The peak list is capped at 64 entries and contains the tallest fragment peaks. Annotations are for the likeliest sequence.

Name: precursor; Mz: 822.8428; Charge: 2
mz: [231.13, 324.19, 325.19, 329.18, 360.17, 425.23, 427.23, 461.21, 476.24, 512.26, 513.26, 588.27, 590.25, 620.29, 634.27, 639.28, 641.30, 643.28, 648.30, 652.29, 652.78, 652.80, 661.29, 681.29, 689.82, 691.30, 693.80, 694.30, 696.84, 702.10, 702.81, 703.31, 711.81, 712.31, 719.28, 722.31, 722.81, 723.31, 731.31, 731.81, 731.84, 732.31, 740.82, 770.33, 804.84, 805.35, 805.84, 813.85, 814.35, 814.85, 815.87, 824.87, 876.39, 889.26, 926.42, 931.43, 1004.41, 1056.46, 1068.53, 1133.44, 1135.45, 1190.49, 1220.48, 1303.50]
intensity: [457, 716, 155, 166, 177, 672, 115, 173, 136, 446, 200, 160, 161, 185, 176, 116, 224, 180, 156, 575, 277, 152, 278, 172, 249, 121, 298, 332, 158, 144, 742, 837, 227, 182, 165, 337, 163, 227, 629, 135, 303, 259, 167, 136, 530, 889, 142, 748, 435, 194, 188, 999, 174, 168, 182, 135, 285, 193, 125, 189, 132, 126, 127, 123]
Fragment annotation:
| m/z | ion |
|---|---|
| 324.19 | y3+ |
| 425.23 | y4+ |
| 512.26 | y5+ |
| 641.30 | y6+ |
| 770.33 | y7+ |
| 926.42 | y8+ |
| 643.28 | y11++ |
| 231.13 | b2+ |
| 360.17 | b3+ |
| 461.21 | b4+ |
| 590.25 | b5+ |
| 719.28 | b6+ |
| 1004.41 | b8+ |
| 1133.44 | b9+ |
| 1220.48 | b10+ |
| 661.29 | b11++ |
| 711.81 | b12++ |
| 1303.50 | b11-H2O+ |
| 691.30 | a6+ |
| 813.85 | p-H2O++ |
| 513.26 | y5+ isotope |
Rank 1: TEETEEREESTTGF
Reliability: 99%
Other candidates: none close
Calculated monoisotopic mass: 1643.6799 Da; Precursor mass error: -5.4 ppm; Explained intensity: 33%; Backbone bonds with an ion: 11 of 13; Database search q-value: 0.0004; Protein's organism: Homo sapiens; Measured neutral mass: 1643.671 Da

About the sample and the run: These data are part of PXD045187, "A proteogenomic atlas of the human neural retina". Sample from Homo sapiens. Sample conditions: material: neural retina; clinical group: healthy (no visual impairment). Digestion protease: chymotrypsin. Spectra were acquired on timsTOF Pro 2. Fragment masses are of low resolution, good to about 0.5 m/z.